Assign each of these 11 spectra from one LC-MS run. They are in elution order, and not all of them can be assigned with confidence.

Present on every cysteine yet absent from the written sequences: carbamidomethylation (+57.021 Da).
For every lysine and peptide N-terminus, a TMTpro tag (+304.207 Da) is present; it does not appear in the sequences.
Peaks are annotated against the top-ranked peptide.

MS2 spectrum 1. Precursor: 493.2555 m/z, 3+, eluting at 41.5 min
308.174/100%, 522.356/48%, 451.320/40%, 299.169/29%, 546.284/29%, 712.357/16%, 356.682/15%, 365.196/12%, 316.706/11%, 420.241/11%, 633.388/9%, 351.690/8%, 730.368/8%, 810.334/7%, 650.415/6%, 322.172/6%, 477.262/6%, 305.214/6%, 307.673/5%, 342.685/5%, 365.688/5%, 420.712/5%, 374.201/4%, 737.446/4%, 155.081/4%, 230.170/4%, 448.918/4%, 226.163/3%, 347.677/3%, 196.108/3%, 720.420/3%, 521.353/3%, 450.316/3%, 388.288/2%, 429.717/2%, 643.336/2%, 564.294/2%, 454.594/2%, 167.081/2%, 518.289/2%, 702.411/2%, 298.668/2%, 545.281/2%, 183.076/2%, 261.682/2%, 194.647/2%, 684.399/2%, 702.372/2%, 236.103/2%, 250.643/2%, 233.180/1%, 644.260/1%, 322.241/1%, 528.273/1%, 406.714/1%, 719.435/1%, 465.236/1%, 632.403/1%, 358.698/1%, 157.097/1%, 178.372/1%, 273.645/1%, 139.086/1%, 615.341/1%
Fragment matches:
  451.320 y1 +K
  226.163 y1^2+
  522.356 y2 +A
  261.682 y2^2+
  650.415 y3 +Q
  737.446 y4 +S
  420.241 b1 +D
  477.262 b2 +G
  644.260 b3 +S[+79.9663]
  632.403 y3-H2O
  633.388 y3-NH3
  719.435 y4-H2O
  720.420 y4-NH3
  546.284 b3-H3PO4
  643.336 b4-H3PO4
  730.368 b5-H3PO4
  810.334 b5-H2O
  305.214 cleaved tag
Peptide call: DGS[+79.9663]PSQAK
Match probability: 0.99
Modifications: phosphorylation on S3
Calculated mass: 1476.7471 Da
Precursor error: -1.6 ppm

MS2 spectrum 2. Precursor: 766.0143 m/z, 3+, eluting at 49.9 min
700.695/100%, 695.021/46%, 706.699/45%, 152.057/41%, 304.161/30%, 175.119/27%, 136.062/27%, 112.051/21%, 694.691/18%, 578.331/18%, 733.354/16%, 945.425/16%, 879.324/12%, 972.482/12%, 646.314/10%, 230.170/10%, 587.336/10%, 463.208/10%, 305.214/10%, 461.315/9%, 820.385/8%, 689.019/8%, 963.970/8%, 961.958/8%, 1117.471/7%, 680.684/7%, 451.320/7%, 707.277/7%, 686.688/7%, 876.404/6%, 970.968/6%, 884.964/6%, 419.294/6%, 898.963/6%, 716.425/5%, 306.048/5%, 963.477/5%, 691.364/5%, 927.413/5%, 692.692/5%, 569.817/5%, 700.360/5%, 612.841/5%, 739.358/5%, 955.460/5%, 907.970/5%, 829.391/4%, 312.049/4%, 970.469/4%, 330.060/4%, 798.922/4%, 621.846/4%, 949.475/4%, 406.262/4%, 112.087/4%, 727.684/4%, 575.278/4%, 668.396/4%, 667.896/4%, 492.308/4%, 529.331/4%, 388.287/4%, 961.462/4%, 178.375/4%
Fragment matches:
  175.119 y1 +R
  304.161 y2 +E
  575.278 y5 +AAE
  646.314 y6 +A
  876.404 y8 +TE
  461.315 b1 +R
  945.425 y9-H3PO4
  1117.471 y11-H3PO4
  492.308 b6-H3PO4^2+
  578.331 b8-H3PO4^2+
  733.354 prec-H3PO4^3+
  112.087 imm. R-NH3
  305.214 cleaved tag
Peptide call: RPS[+79.9663]LSRGDS[+79.9663]TEAAAEER
Match probability: 0.45
Close rivals: RPSLS[+79.9663]RGDS[+79.9663]TEAAAEER, 0.35; RPS[+79.9663]LSRGDST[+79.9663]EAAAEER, 0.10; RPSLS[+79.9663]RGDST[+79.9663]EAAAEER, 0.05
The peaks do not settle the modification site.

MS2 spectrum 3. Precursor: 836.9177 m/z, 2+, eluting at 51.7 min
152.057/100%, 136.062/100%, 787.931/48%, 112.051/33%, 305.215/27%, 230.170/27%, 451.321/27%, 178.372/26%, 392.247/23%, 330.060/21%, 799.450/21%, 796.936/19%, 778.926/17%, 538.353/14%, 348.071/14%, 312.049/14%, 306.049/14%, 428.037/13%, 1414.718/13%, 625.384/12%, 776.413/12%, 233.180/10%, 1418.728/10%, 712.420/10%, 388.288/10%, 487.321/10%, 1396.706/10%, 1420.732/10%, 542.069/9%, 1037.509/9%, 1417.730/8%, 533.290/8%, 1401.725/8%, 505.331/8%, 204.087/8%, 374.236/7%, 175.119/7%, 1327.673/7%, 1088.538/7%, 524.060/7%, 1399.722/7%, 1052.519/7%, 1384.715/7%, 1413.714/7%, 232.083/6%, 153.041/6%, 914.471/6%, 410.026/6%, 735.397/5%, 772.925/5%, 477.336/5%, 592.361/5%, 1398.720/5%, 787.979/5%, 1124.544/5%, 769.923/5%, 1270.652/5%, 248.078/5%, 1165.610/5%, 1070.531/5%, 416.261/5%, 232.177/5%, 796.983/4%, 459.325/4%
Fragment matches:
  451.321 y1 +K
  538.353 y2 +S
  625.384 y3 +S
  712.420 y4 +S
  799.450 y5 +S
  914.471 y6 +D
  392.247 b1 +S
  505.331 b2 +I
  592.361 b3 +S
  1070.531 y8-H3PO4
  487.321 b2-H2O
  776.413 b5-H3PO4
  1037.509 b8-H3PO4
  1124.544 b9-H3PO4
  477.336 a2
  787.931 prec-H3PO4^2+
  305.215 cleaved tag
Peptide call: SISS[+79.9663]DSSSSK
Match probability: 0.95
Modifications: phosphorylation on S4
Calculated mass: 1671.8214 Da
Precursor error: -0.3 ppm

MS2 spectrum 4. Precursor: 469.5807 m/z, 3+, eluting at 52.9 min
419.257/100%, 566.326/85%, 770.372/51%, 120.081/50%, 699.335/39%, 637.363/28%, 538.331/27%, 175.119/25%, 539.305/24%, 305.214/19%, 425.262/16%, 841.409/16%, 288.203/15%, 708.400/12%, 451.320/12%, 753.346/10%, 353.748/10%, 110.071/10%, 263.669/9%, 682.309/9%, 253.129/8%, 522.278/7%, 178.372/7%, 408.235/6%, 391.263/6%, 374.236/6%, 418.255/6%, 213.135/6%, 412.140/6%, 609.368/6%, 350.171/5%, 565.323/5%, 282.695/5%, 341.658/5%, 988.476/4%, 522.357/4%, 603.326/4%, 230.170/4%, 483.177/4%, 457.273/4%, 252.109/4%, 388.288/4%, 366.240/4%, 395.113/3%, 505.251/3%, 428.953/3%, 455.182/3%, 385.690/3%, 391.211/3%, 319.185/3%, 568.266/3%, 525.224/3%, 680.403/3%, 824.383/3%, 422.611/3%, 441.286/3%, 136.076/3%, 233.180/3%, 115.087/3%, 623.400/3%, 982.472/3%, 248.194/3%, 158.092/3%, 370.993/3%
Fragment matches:
  175.119 y1 +R
  288.203 y2 +L
  425.262 y3 +H
  213.135 y3^2+
  539.305 y4 +N
  699.335 y5 +C
  350.171 y5^2+
  770.372 y6 +A
  385.690 y6^2+
  841.409 y7 +A
  988.476 y8 +F
  419.257 b1 +N
  566.326 b2 +F
  637.363 b3 +A
  708.400 b4 +A
  982.472 b6 +CN
  158.092 y1-NH3
  408.235 y3-NH3
  522.278 y4-NH3
  682.309 y5-NH3
  341.658 y5-NH3^2+
  753.346 y6-NH3
  824.383 y7-NH3
  391.263 a1
  538.331 a2
  609.368 a3
  680.403 a4
  252.109 internal NH
  412.140 internal CNH
  483.177 internal ACNH
  525.224 internal CNHL
  110.071 imm. H
  120.081 imm. F
  305.214 cleaved tag
Peptide call: NFAACNHLR
Match probability: 0.99
Modifications: only the fixed ones
Calculated mass: 1405.7209 Da
Precursor error: -0.5 ppm

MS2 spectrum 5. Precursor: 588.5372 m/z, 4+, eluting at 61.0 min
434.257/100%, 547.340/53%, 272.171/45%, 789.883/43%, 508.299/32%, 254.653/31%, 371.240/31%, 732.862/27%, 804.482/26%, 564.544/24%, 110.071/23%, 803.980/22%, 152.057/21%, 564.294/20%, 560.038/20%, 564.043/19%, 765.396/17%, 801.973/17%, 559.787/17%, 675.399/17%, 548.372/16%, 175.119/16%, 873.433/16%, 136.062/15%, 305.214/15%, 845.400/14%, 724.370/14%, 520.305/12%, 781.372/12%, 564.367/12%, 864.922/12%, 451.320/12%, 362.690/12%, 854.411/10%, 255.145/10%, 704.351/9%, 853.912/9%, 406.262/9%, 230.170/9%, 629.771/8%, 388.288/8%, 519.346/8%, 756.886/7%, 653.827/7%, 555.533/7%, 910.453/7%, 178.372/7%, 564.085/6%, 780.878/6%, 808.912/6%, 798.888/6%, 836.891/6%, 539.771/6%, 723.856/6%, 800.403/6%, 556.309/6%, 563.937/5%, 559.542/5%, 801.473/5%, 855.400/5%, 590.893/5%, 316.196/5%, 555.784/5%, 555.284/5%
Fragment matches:
  175.119 y1 +R
  272.171 y2 +P
  371.240 y3 +V
  508.299 y4 +H
  254.653 y4^2+
  724.370 y6 +SE
  362.690 y6^2+
  434.257 b1 +E
  547.340 b2 +I
  675.399 b3 +Q
  255.145 y2-NH3
  653.827 y11-H3PO4^2+
  704.351 y12-H3PO4^2+
  732.862 y13-H3PO4^2+
  789.883 y14-H3PO4^2+
  853.912 y15-H3PO4^2+
  910.453 y16-H3PO4^2+
  765.396 b11-H3PO4^2+
  808.912 b12-H3PO4^2+
  873.433 b13-H3PO4^2+
  406.262 a1
  519.346 a2
  564.043 prec-H3PO4^4+
  110.071 imm. H
  305.214 cleaved tag
  564.294 prec-H3PO4^4+ iso1
  564.544 prec-H3PO4^4+ iso2
  854.411 y15-H3PO4^2+ iso1
Peptide call: EIQNGTLRES[+79.9663]DSEHVPR
Match probability: 0.90
Close rivals: EIQNGT[+79.9663]LRESDSEHVPR, 0.10
The peaks do not settle the modification site.
Modifications: phosphorylation on S10
Calculated mass: 2350.1239 Da
Precursor error: -1.8 ppm

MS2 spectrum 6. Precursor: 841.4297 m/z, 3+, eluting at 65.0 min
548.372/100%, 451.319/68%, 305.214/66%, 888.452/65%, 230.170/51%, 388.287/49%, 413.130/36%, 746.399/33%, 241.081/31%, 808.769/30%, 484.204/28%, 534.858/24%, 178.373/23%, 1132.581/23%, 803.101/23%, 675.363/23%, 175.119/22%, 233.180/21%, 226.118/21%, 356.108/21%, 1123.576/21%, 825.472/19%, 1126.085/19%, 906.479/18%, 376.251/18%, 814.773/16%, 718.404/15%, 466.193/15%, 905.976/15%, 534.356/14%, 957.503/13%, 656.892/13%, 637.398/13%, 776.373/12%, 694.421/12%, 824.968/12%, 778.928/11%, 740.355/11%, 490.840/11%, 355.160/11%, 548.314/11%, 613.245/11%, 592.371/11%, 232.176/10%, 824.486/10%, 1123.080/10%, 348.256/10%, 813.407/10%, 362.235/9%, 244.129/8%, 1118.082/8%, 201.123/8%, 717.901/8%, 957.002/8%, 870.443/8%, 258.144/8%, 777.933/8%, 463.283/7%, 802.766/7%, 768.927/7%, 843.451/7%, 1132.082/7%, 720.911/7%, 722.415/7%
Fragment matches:
  175.119 y1 +R
  888.452 y10
  717.901 y12^2+ +NK
  824.968 y14^2+ +TL
  376.251 b1 +A
  463.283 b2 +S
  870.443 y10-H2O
  776.373 b5-H3PO4
  768.927 b9-H3PO4^2+
  348.256 a1
  808.769 prec-H3PO4^3+
  305.214 cleaved tag
  825.472 y14^2+ iso1
Peptide call: ASS[+79.9663]EDTLNKPGSASSGVAR
Match probability: 0.85
Modifications: phosphorylation on S3
Calculated mass: 2521.2671 Da
Precursor error: +0.1 ppm

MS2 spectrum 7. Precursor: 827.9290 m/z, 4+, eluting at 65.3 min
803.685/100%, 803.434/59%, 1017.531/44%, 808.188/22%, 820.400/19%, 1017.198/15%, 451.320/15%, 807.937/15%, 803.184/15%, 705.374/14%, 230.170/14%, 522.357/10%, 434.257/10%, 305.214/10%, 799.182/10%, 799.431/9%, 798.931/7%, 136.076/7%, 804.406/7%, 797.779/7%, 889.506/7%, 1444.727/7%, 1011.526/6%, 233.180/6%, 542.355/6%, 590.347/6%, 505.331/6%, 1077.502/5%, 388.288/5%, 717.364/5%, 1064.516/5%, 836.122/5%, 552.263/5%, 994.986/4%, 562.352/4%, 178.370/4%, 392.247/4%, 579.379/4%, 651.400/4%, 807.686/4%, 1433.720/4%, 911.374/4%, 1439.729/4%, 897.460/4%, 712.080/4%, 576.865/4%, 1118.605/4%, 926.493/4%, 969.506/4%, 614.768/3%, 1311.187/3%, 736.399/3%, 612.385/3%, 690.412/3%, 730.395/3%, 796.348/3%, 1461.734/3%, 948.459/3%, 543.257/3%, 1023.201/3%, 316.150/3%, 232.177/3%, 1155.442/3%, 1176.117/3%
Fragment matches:
  451.320 y1 +K
  522.357 y2 +A
  651.400 y3 +E
  542.355 y4^2+ +K
  434.257 b1 +E
  590.347 b3 +GV
  705.374 b4 +D
  820.400 b5 +D
  948.459 b6 +Q
  1077.502 b7 +E
  1433.720 b10 +SLR
  717.364 b10^2+
  505.331 y2-NH3
  576.865 y5-H3PO4^2+
  612.385 y6-H3PO4^2+
  889.506 y11-H3PO4^2+
  1311.187 y18-H3PO4^2+
  1064.516 b17-H3PO4^2+
  562.352 a3
  803.434 prec-H3PO4^4+
  305.214 cleaved tag
  803.685 prec-H3PO4^4+ iso1
Peptide call: EGVDDQESLRPSNQQAS[+79.9663]KEAK
Match probability: 0.98
Modifications: phosphorylation on S17
Calculated mass: 3307.6867 Da
Precursor error: +0.1 ppm

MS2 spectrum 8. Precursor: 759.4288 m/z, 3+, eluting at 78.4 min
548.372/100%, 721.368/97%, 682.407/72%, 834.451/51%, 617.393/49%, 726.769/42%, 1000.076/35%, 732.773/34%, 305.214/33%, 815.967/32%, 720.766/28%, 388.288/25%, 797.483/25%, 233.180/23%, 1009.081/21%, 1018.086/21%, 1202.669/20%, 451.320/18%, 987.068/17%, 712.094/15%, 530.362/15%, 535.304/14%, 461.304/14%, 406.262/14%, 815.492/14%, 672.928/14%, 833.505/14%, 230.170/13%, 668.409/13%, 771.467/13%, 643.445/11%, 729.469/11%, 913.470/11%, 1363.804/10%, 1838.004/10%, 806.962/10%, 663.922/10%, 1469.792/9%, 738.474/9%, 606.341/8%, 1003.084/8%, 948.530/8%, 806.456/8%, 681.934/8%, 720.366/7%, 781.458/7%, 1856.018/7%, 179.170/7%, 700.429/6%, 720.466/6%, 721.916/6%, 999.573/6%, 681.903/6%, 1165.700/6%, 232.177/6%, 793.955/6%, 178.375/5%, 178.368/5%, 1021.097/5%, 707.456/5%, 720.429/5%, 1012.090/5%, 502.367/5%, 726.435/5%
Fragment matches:
  451.320 y1 +K
  548.372 y2 +P
  913.470 y5 +PTS[+79.9663]
  721.916 y7^2+ +PK
  406.262 b1 +T
  535.304 b2 +E
  606.341 b3 +A
  721.368 b4 +D
  834.451 b5 +L
  1363.804 b7 +PK
  682.407 b7^2+
  781.458 b9^2+ +PT
  530.362 y2-H2O
  617.393 y3-H3PO4
  815.492 y5-H3PO4
  672.928 y7-H3PO4^2+
  729.469 y8-H3PO4^2+
  815.967 b10-H3PO4^2+
  806.456 a5
  726.769 prec-H3PO4^3+
  643.445 internal LPK
  305.214 cleaved tag
Peptide call: TEADLPKPTS[+79.9663]PK
Match probability: 0.99
Modifications: phosphorylation on S10
Calculated mass: 2275.2647 Da
Precursor error: -0.0 ppm

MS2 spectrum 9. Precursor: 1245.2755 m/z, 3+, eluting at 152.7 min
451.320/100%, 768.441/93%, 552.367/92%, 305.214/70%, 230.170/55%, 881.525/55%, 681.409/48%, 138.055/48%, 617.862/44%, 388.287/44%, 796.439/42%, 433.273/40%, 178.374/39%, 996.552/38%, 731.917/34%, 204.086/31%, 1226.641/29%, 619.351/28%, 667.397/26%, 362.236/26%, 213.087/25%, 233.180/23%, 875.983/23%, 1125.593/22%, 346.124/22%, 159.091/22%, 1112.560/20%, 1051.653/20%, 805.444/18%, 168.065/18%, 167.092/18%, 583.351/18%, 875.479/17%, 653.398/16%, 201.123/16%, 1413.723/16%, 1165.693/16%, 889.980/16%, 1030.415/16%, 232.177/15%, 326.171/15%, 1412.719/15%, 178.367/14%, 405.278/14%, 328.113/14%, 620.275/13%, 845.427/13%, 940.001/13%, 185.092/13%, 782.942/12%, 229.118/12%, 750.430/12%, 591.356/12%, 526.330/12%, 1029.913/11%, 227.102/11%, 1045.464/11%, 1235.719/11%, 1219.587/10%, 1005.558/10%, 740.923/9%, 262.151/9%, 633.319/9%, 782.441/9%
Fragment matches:
  451.320 y1 +K
  552.367 y2 +T
  681.409 y3 +E
  768.441 y4 +S
  881.525 y5 +L
  996.552 y6 +D
  1125.593 y7 +E
  1226.641 y8 +T
  1412.719 y9 +W
  362.236 b1 +G
  433.273 b2 +A
  619.351 b3 +W
  1051.653 b4 +K
  526.330 b4^2+
  1165.693 b5 +N
  583.351 b5^2+
  845.427 b9^2+
  750.430 y4-H2O
  617.862 b6-H3PO4^2+
  667.397 b7-H3PO4^2+
  731.917 b8-H3PO4^2+
  796.439 b9-H3PO4^2+
  940.001 b11-H3PO4^2+
  1112.560 b14-H3PO4^2+
  405.278 a2
  591.356 a3
  201.123 internal LS
  229.118 internal VE
  328.113 internal TED-H2O
  346.124 internal TED
  159.091 imm. W
  305.214 cleaved tag
  1413.723 y9 iso1
Peptide call: GAWKNS[+79.9663]VEEWTTEDWTEDLSETK
Match probability: 0.99
Modifications: phosphorylation on S6
Calculated mass: 3732.8018 Da
Precursor error: +0.8 ppm

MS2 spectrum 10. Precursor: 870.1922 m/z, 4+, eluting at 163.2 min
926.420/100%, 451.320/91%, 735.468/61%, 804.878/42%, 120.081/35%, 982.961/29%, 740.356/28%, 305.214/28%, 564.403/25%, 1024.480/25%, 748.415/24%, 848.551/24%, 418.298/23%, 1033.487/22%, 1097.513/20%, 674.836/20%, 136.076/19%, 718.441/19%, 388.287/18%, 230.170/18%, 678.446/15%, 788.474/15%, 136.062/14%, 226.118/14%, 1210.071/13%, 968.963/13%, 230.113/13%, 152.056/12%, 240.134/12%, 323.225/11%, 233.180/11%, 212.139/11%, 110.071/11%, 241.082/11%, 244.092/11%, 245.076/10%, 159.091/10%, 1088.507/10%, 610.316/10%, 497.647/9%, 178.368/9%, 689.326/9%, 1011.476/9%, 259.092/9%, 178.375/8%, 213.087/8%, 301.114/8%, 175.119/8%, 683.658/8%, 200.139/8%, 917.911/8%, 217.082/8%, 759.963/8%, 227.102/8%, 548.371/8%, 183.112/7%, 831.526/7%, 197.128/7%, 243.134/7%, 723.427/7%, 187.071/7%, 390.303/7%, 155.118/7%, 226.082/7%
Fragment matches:
  451.320 y1 +K
  564.403 y2 +L
  678.446 y3 +N
  735.468 y4 +G
  848.551 y5 +L
  418.298 b1 +I
  748.415 b4 +TND
  610.316 b8^2+
  674.836 b9^2+ +E
  740.356 b10^2+ +M
  804.878 b11^2+ +E
  926.420 b13^2+ +EN
  982.961 b14^2+ +L
  1033.487 b15^2+ +T
  1097.513 b16^2+ +Q
  718.441 y4-NH3
  831.526 y5-NH3
  917.911 b13-NH3^2+
  1024.480 b15-H2O^2+
  1088.507 b16-H2O^2+
  1210.071 b19-H3PO4^2+
  390.303 a1
  187.071 internal DA
  217.082 internal ED-CO
  226.082 internal EN-H2O
  230.113 internal TQ
  241.082 internal EE-H2O
  244.092 internal EN
  245.076 internal ED
  259.092 internal EE
  301.114 internal NDA
  305.214 cleaved tag
Peptide call: ITNDAREDEMEENLTQVGS[+79.9663]ILGNLK
Match probability: 0.95
Modifications: phosphorylation on S19
Calculated mass: 3476.7355 Da
Precursor error: +1.2 ppm

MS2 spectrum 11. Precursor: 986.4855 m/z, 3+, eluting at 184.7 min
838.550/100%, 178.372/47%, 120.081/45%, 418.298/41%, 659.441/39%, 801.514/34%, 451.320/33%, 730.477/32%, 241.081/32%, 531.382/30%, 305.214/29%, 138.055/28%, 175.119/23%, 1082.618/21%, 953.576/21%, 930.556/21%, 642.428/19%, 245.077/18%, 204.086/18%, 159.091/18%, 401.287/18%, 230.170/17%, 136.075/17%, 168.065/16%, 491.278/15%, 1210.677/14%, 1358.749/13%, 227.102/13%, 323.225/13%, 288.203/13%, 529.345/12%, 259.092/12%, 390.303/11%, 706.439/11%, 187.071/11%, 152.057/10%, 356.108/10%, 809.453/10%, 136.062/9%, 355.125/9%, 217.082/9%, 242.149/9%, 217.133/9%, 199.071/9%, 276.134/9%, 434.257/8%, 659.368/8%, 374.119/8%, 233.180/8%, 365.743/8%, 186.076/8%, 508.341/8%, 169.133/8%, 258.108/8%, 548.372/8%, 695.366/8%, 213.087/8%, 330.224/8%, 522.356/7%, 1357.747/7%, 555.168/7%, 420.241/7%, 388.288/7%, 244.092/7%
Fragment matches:
  175.119 y1 +R
  288.203 y2 +L
  401.287 y3 +L
  529.345 y4 +Q
  642.428 y5 +L
  838.550 y7 +PV
  953.576 y8 +D
  1082.618 y9 +E
  1210.677 y10 +Q
  1357.747 y11 +F
  418.298 b1 +L
  531.382 b2 +L
  659.441 b3 +Q
  730.477 b4 +A
  801.514 b5 +A
  930.556 b6 +E
  390.303 a1
  199.071 internal SE-H2O
  213.087 internal DP
  217.082 internal SE
  242.149 internal LQ
  245.077 internal ED
  258.108 internal QE
  276.134 internal FQ
  120.081 imm. F
  305.214 cleaved tag
Peptide call: LLQAAEDS[+79.9663]DGSEFQEDPVLQLLR
Match probability: 0.75
Close rivals: LLQAAEDSDGS[+79.9663]EFQEDPVLQLLR, 0.25
The peaks do not settle the modification site.

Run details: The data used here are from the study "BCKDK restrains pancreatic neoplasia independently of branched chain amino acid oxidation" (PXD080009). The material is from Mus musculus. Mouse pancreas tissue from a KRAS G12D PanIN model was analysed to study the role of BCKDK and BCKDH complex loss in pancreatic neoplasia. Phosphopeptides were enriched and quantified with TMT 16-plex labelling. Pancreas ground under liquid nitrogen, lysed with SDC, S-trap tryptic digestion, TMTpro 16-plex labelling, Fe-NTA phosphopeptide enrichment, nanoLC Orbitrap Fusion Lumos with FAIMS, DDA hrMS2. The sample: material: pancreas tissue; extract: phosphopeptide enrichment (Fe-NTA). Proteins were cut into peptides with trypsin. Acquired on Orbitrap Fusion Lumos with HCD.